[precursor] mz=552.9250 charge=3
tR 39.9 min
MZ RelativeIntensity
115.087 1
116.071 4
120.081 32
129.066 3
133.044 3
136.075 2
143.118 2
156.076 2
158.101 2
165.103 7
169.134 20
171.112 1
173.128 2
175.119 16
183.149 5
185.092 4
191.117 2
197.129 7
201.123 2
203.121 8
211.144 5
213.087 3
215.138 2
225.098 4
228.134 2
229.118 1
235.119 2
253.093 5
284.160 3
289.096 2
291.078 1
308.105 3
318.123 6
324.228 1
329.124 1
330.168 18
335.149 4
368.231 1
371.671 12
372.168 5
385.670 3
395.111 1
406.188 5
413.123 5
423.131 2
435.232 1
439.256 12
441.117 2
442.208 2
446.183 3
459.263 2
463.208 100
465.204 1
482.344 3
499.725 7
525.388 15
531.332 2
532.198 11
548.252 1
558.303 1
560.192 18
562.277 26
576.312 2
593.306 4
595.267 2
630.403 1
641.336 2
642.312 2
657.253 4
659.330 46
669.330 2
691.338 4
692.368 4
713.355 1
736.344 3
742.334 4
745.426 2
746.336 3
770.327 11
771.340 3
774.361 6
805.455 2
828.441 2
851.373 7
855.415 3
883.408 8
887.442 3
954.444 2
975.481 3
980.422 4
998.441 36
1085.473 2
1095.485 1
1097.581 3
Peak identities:
175.119: y(1) +R
335.149: y(2) +C(+57.02)
406.188: y(3) +A
463.208: y(4) +G
562.277: y(5) +V
659.330: y(6) +P
330.168: y(6)++
774.361: y(7) +D
887.442: y(8) +L
1097.581: y(10) +PL
308.105: b(2) +FC(+57.02)
423.131: b(3) +D
560.192: b(4) +H
657.253: b(5) +P
329.124: b(5)++
770.327: b(6) +L
385.670: b(6)++
883.408: b(7) +L
442.208: b(7)++
998.441: b(8) +D
499.725: b(8)++
1095.485: b(9) +P
548.252: b(9)++
318.123: y(2)-NH3
446.183: y(4)-NH3
642.312: y(6)-NH3
746.336: y(13)-H2O++
980.422: b(8)-H2O
532.198: a(4)
742.334: a(6)
855.415: a(7)
129.066: GA internal
169.134: PV-CO internal
183.149: PL-CO internal
185.092: DP-CO internal
197.129: PV internal
201.123: LD-CO internal
211.144: PL internal
213.087: DP internal
225.098: DH-CO internal
228.134: VGA internal
229.118: LD internal
235.119: HP internal
253.093: DH internal
289.096: GAC(+57.02) internal
324.228: PLL internal
413.123: C(+57.02)DH internal
439.256: PLLD internal
120.081: F immonium
133.044: C(cam) immonium
Interpretation: FC(+57.02)DHPLLDPVGAC(+57.02)R
Chance of being right: 99%
Modifications: carbamidomethylation on C2 and carbamidomethylation on C13; Elemental formula: C71H109N21O21S2; Error: -1.0 ppm; Share of listed intensity explained: 78%; Source protein: NADH-quinone oxidoreductase (nuoG, Q0RRW2); Species: Frankia alni; Precursor neutral mass: 1655.753 Da

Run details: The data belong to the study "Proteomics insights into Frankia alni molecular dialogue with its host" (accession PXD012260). In terms of species, the sample is from Frankia alni ACN14a. The digest was prepared with trypsin. Tandem mass spectra were obtained on Q Exactive.